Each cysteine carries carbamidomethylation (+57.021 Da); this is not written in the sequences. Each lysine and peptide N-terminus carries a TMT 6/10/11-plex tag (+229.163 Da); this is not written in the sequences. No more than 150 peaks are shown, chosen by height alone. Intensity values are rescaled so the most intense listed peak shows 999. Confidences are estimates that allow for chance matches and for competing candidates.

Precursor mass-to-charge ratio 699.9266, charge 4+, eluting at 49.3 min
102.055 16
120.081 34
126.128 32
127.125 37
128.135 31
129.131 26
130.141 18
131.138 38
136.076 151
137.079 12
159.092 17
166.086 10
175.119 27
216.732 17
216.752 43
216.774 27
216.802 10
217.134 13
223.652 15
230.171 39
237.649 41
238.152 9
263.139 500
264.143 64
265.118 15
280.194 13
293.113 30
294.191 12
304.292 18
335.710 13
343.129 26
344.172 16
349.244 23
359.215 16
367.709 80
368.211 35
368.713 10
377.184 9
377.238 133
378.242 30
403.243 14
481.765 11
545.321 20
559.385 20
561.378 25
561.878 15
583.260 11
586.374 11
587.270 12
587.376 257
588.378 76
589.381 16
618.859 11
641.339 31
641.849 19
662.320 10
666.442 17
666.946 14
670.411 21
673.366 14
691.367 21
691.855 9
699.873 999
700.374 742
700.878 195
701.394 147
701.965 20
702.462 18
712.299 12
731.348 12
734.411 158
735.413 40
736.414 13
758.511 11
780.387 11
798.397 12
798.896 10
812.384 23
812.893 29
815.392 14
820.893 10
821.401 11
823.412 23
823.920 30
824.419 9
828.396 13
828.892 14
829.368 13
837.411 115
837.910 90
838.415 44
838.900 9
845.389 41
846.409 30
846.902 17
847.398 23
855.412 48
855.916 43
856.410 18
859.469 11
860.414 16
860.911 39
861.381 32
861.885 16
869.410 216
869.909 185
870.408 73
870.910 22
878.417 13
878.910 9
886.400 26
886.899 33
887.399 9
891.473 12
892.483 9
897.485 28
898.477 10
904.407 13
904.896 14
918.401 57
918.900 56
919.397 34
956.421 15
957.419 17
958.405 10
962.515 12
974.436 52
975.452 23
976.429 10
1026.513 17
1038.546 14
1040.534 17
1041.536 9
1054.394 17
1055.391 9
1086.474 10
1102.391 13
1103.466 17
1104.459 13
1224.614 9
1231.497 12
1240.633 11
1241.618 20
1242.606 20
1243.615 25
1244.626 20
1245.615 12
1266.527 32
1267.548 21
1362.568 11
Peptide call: KPPVLQPLALPPDLSVGQALER
Certainty: highly likely, 85%
Next best: something else (less likely, 15%)
Mods: only the fixed ones | Chemical formula: C123[13C]8H220N30[15N]2O34 | Calculated mass: 2795.6679 Da | Bond coverage: 7 of 21 | Observed mass: 2795.677 Da | Order not shown by the fragments: K1-Q6, P7-L8, P11-L14, S15-V16, G17-E21
Explained peaks:
230.17 intact tag
131.14 reporter ion
127.13 reporter ion
126.13 reporter ion
128.14 reporter ion
641.34 y12++
175.12 y1
129.13 reporter ion
561.38 b6++
701.97 b9++
702.46 b9++ iso1
130.14 reporter ion
666.44 b8++
102.06 imm(E)
561.88 b6++ iso1
673.37 y6
666.95 b8++ iso1
859.47 y8
758.51 b10++

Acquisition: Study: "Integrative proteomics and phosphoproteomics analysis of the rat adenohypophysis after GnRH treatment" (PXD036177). The sample comes from Rattus norvegicus. Experimental condition: material: adenohypophysis; multiplexed conditions: negative control and GnRH (gonadorelin) treated. Protein digestion was performed with trypsin. Instrument = Q Exactive HF; fragmentation = HCD.